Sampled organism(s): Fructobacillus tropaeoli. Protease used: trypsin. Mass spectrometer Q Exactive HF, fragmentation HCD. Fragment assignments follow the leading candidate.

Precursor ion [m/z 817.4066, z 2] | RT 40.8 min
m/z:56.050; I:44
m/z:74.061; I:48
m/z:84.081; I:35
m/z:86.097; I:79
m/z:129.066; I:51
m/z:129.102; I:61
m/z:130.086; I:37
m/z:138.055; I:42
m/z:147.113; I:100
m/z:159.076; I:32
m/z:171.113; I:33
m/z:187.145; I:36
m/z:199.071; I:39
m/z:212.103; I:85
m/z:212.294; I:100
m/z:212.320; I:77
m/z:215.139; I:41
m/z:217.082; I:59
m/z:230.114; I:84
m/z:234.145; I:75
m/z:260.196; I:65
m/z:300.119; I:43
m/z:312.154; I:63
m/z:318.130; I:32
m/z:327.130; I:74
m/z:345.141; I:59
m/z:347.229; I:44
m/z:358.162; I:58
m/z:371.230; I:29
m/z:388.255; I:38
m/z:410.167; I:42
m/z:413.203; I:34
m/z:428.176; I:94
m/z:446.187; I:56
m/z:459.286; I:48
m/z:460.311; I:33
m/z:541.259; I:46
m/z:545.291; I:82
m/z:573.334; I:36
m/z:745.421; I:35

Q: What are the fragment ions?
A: 147.113 y1, 428.176 b5-H2O, 212.103 b3-H2O, 230.114 b3, 86.097 imm. L/I, 327.130 b4-H2O, 260.196 y2, 129.102 y1-H2O, 217.082 int. TD, 345.141 b4, 446.187 b5, 129.066 b2, 74.061 imm. T, 541.259 b6-H2O, 300.119 int. TDT-H2O, 215.139 int. TL, 199.071 int. TD-H2O, 388.255 y3, 130.086 y1-NH3, 573.334 y5, 187.145 int. TL-CO, 84.081 imm. K-NH3, 745.421 y7, 159.076 int. GT, 318.130 int. TDT, 371.230 y3-NH3

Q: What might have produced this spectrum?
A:
1) AGTDTLNTDTANAQLK, confident

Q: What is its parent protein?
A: Exopolysaccharide export protein/domain GumC/Wzc1 (GumC) (R53137_KAKDMLNK_00104, A0ABN9YNG7), residues 2764 to 2779.